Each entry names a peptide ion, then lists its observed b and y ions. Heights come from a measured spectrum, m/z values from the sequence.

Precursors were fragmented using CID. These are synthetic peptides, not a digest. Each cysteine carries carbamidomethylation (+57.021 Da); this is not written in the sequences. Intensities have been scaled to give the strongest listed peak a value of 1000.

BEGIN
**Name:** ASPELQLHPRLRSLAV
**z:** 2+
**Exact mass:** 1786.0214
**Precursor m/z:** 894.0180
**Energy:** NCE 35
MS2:
456.293 / 54 "y8(2+)"; 498.256 / 27 "b5"
524.822 / 54 "y9(2+)"; 545.341 / 54 "y5"
581.364 / 135 "y10(2+)"; 626.314 / 81 "b6"
645.394 / 54 "y11(2+)"; 658.425 / 162 "y6"
699.902 / 189 "b12(2+)"; 701.936 / 1000 "y12(2+)"
739.398 / 108 "b7"; 743.418 / 54 "b13(2+)"
766.457 / 27 "y13(2+)"; 799.960 / 162 "b14(2+)"
814.526 / 297 "y7"; 835.478 / 622 "b15(2+)"
858.499 / 189 "y15(2+)"; 876.457 / 648 "b8"
911.578 / 216 "y8"; 1048.637 / 81 "y9"
1129.611 / 108 "b10"; 1161.721 / 54 "y10"
1242.695 / 27 "b11"; 1289.780 / 27 "y11"
END

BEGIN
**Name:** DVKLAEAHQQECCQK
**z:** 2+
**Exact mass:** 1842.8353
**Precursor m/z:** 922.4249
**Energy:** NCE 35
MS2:
435.202 / 63 "y3"; 456.282 / 254 "b4"
527.319 / 79 "b5"; 559.229 / 16 "y8(2+)"
594.748 / 16 "y9(2+)"; 595.233 / 254 "y4"
625.312 / 79 "b11(2+)"; 656.361 / 302 "b6"
659.269 / 32 "y10(2+)"; 694.788 / 63 "y11(2+)"
705.328 / 32 "b12(2+)"; 724.275 / 143 "y5"
727.398 / 127 "b7"; 751.330 / 413 "y12(2+)"
785.343 / 111 "b13(2+)"; 815.377 / 524 "y13(2+)"
849.372 / 381 "b14(2+)"; 852.334 / 286 "y6"
864.457 / 1000 "b8"; 980.392 / 175 "y7"
992.516 / 238 "b9"; 1117.451 / 587 "y8"
1120.575 / 127 "b10"; 1188.488 / 571 "y9"
1249.617 / 317 "b11"; 1317.531 / 333 "y10"
1388.568 / 333 "y11"; 1409.648 / 143 "b12"
1501.652 / 190 "y12"; 1569.678 / 48 "b13"
END

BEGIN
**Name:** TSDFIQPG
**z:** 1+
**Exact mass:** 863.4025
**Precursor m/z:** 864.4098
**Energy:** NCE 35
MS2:
301.151 / 40 "y3"; 414.235 / 20 "y4"
451.182 / 30 "b4"; 564.266 / 150 "b5"
676.330 / 40 "y6"; 692.325 / 1000 "b6"
789.378 / 170 "b7"
END

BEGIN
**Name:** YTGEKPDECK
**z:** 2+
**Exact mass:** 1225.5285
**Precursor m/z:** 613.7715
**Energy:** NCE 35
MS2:
265.118 / 147 "b2"; 290.142 / 53 "b5(2+)"
307.143 / 573 "y2"; 322.140 / 27 "b3"
388.684 / 27 "y6(2+)"; 436.186 / 307 "y3"
451.182 / 227 "b4"; 453.205 / 27 "y7(2+)"
460.703 / 13 "b8(2+)"; 481.716 / 493 "y8(2+)"
532.240 / 360 "y9(2+)"; 540.719 / 80 "b9(2+)"
551.213 / 120 "y4"; 579.277 / 253 "b5"
648.266 / 1000 "y5"; 676.330 / 40 "b6"
776.361 / 373 "y6"; 791.357 / 653 "b7"
905.403 / 67 "y7"; 920.400 / 653 "b8"
962.425 / 493 "y8"; 1063.472 / 53 "y9"
1080.430 / 187 "b9"
END

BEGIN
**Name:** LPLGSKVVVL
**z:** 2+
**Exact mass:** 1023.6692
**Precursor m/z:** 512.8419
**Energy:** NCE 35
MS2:
211.144 / 100 "b2"; 231.170 / 110 "y2"
324.228 / 70 "b3"; 330.239 / 10 "y3"
348.226 / 10 "b7(2+)"; 381.250 / 70 "b4"
397.760 / 70 "b8(2+)"; 407.773 / 50 "y8(2+)"
429.307 / 20 "y4"; 447.295 / 640 "b9(2+)"
456.300 / 1000 "y9(2+)"; 468.282 / 90 "b5"
557.402 / 20 "y5"; 596.377 / 30 "b6"
644.434 / 50 "y6"; 695.445 / 80 "b7"
701.456 / 200 "y7"; 794.513 / 370 "b8"
814.540 / 250 "y8"; 893.582 / 300 "b9"
911.592 / 40 "y9"
END

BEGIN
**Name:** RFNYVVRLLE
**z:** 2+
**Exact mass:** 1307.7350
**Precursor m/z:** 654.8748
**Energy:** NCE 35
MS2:
261.145 / 103 "y2"; 304.177 / 34 "b2"
340.679 / 34 "b5(2+)"; 390.214 / 69 "b6(2+)"
418.220 / 69 "b3"; 468.264 / 1000 "b7(2+)"
524.806 / 483 "b8(2+)"; 530.330 / 103 "y4"
581.283 / 896 "b4"; 629.398 / 103 "y5"
680.352 / 552 "b5"; 728.466 / 103 "y6"
779.420 / 276 "b6"; 891.530 / 138 "y7"
1005.573 / 241 "y8"; 1152.641 / 310 "y9"
END

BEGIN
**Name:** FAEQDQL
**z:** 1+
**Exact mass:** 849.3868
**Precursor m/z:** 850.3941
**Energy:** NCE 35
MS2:
348.155 / 50 "b3"; 375.187 / 50 "y3"
476.214 / 210 "b4"; 503.246 / 180 "y4"
591.241 / 560 "b5"; 632.289 / 200 "y5"
703.326 / 120 "y6"; 719.299 / 1000 "b6"
END